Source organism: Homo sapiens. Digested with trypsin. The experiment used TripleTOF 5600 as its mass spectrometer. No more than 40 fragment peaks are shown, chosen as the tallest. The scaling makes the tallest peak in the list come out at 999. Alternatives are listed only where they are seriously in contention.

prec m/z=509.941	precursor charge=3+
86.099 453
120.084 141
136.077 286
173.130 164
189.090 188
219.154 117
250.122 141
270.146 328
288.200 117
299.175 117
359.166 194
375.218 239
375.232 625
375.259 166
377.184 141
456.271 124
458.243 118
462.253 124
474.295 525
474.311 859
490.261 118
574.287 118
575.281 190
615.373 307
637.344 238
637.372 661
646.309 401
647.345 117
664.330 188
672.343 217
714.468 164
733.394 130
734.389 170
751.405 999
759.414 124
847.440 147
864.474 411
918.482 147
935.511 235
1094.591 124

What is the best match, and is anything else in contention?
STVFGTALNYVSLR
Est. probability: 99%

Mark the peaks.
- 86.10: L/I immonium
- 120.08: F immonium
- 136.08: Y immonium
- 189.09: b(2)
- 270.15: b(3)-H2O
- 288.20: y(2)
- 375.23: y(3)
- 377.18: internal NYV
- 474.31: y(4)
- 575.28: b(6)-H2O
- 637.37: y(5)
- 646.31: b(7)-H2O
- 664.33: b(7)
- 733.39: y(6)-H2O
- 734.39: y(6)-NH3
- 751.41: y(6)
- 759.41: b(8)-H2O

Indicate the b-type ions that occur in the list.
b2 and b7.

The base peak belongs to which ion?
The ion at m/z 751.405 is y(6), corresponding to the last 6 residues (NYVSLR), charge 1+.